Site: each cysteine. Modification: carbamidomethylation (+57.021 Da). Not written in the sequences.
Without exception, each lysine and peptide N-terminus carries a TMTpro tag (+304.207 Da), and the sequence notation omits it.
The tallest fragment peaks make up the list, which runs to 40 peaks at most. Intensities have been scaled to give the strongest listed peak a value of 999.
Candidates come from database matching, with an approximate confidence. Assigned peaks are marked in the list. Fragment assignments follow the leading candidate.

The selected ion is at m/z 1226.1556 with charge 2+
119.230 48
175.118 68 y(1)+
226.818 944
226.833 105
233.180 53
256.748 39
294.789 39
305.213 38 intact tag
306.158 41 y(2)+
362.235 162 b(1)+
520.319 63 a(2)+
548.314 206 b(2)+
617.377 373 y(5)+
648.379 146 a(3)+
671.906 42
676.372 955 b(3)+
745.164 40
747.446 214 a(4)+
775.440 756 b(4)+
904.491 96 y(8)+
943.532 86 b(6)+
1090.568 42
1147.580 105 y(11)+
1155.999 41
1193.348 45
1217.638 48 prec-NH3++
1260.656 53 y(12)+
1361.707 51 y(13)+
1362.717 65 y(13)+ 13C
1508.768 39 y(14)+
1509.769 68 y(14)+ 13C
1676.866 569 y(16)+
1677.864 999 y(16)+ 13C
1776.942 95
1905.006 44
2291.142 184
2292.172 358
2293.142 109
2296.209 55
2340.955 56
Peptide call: GWQVPAFTLGGEATDIVVMR, probability 99%
Elemental formula: C105[13C]7H176N26[15N]2O31S
Calculated mass: 2450.2953 Da
Explained intensity: 69%

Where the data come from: The digest was prepared with trypsin. Acquired on Orbitrap Fusion Lumos.